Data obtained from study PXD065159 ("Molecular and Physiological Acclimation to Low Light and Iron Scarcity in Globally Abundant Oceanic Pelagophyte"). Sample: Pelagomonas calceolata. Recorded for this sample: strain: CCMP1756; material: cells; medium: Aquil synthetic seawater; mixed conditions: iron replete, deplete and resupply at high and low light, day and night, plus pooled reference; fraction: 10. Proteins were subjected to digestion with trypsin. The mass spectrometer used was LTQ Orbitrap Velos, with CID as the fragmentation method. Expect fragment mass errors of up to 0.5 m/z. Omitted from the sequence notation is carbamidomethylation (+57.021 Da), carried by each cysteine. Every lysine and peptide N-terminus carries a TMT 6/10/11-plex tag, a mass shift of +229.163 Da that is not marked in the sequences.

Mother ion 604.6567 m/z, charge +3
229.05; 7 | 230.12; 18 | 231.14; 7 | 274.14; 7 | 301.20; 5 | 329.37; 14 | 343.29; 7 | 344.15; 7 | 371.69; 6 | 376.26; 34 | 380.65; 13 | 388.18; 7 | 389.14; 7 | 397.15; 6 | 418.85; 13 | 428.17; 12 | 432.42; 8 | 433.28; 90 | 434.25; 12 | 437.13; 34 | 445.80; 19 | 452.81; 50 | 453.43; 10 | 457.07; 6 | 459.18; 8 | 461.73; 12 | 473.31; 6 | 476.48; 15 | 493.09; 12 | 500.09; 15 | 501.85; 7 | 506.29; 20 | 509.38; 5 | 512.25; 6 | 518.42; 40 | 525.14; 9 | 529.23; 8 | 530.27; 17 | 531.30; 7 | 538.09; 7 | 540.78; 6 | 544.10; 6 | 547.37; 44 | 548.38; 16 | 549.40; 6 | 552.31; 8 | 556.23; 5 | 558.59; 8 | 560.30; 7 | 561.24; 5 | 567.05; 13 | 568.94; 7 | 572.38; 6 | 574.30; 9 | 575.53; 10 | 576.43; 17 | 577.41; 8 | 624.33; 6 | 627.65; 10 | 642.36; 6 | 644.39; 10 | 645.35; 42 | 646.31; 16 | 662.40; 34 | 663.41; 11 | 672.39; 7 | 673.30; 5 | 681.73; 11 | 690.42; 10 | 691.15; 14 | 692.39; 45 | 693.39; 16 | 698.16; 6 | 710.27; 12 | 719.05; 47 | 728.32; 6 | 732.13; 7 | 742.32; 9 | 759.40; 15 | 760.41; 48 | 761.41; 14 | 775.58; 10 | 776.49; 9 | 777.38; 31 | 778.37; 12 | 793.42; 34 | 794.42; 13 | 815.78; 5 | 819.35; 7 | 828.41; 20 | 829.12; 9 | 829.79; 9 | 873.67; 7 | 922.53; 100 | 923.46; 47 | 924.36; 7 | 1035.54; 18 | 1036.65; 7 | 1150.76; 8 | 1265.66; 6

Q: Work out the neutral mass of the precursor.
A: 1810.948 Da; that is (m/z − 1.00728) times 3.

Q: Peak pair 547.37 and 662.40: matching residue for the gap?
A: The residue mass of aspartate (D) is 115.03, which matches the gap of 115.03.

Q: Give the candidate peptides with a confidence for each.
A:
- LYWTELDDNGK [confident, 99%]

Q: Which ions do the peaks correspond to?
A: y1 (376.26) | y2 (433.28) | y3 (547.37) | y3++ (274.14) | y4 (662.40) | y5 (777.38) | y5++ (389.14) | y6++ (445.80) | b1 (343.29) | b2 (506.29) | b3 (692.39) | b4 (793.42) | b5 (922.53) | b5++ (461.73) | b6 (1035.54) | b6++ (518.42) | b8 (1265.66) | b9++ (690.42) | b10++ (719.05) | y3-NH3 (530.27) | y4-H2O (644.39) | y5-H2O (759.40) | b5-H2O++ (452.81) | b8-H2O++ (624.33) | y2 13C (434.25) | y3-NH3 13C (531.30) | y3 13C (548.38) | y4 13C (663.41) | b3 13C (693.39) | y5 13C (778.37) | b4 13C (794.42) | b5 13C (923.46) | b6 13C (1036.65)